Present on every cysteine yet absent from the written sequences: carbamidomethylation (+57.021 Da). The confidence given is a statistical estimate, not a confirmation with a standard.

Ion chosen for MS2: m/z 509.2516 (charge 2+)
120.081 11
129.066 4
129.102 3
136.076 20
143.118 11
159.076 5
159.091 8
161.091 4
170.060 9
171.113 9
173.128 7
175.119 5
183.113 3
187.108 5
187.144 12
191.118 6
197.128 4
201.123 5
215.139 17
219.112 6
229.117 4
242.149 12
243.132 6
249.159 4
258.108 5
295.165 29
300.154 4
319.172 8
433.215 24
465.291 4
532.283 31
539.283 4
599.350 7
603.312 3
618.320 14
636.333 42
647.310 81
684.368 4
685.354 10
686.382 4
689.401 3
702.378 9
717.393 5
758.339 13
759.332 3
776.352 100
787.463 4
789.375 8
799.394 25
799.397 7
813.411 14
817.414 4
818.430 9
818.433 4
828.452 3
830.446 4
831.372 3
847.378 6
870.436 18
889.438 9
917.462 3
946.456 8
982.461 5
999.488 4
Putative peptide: AGLEDVNSGR
Confidence in the match: near certain, 99%
PTMs: none; Calculated mass: 1016.4887 Da; Bonds covered: 8 of 9; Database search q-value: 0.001; Measured neutral mass: 1016.489 Da; Specificity: one end was not made by the enzyme; Residues the ladder does not order: S8-G9
Peak assignments:
120.081 11 ?
129.066 4 b2
129.102 3 ?
136.076 20 ?
143.118 11 internal GL-CO
159.076 5 ?
159.091 8 ?
161.091 4 ?
170.060 9 ?
171.113 9 internal GL
173.128 7 ?
175.119 5 y1
183.113 3 ?
187.108 5 ?
187.144 12 ?
191.118 6 ?
197.128 4 ?
201.123 5 ?
215.139 17 internal LE-CO
219.112 6 ?
229.117 4 ?
242.149 12 b3
243.132 6 internal LE
249.159 4 ?
258.108 5 ?
295.165 29 ?
300.154 4 internal GLE
319.172 8 y3
433.215 24 y4
465.291 4 ?
532.283 31 y5
539.283 4 ?
599.350 7 ?
603.312 3 ?
618.320 14 ?
636.333 42 ?
647.310 81 y6
684.368 4 ?
685.354 10 ?
686.382 4 ?
689.401 3 ?
702.378 9 ?
717.393 5 ?
758.339 13 y7-H2O
759.332 3 y7-NH3
776.352 100 y7
787.463 4 ?
789.375 8 ?
799.394 25 ?
799.397 7 ?
813.411 14 ?
817.414 4 ?
818.430 9 ?
818.433 4 ?
828.452 3 ?
830.446 4 ?
831.372 3 ?
847.378 6 ?
870.436 18 ?
889.438 9 y8
917.462 3 ?
946.456 8 y9
982.461 5 ?
999.488 4 ?

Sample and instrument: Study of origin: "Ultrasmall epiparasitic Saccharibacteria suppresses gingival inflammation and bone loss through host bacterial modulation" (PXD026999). Origin (species): Schaalia odontolytica. The study asks how association with the ultrasmall epibiont Saccharibacteria (TM7) changes its host bacterium Schaalia odontolytica XH001 and its ability to induce periodontal inflammation. Cell wall proteomes of XH001 cultures with and without the TM7 epibiont (5 biological replicates each) were compared by nanoLC-MS/MS. Recorded for this sample: material: cell wall; medium: brain heart infusion (BHI) broth; time: 24 h growth; extract: mutanolysin-released cell wall proteins. The protease here was trypsin. Recorded on Orbitrap Fusion.